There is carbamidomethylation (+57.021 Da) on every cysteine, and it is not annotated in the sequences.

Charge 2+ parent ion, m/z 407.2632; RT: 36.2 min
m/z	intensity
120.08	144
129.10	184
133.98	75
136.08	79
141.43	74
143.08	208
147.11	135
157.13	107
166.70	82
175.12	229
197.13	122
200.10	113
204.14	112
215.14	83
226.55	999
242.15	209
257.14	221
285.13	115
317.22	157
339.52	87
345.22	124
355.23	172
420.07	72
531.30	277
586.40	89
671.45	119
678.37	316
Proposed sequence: AAGAILLGK (likely); else AAGALLLGK (unlikely); else AAGAIILGK (unlikely)
Observed mass: 812.512 Da
Labelled peaks, assuming the first:
147.11: y1+
204.14: y2+
317.22: y3+
671.45: y7+
143.08: b2+
200.10: b3+
129.10: y1-H2O+

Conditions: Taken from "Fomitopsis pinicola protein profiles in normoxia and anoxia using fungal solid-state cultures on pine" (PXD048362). The sample comes from Fomitopsis pinicola. Proteolysis was carried out with trypsin. Instrument: Orbitrap Exploris 480.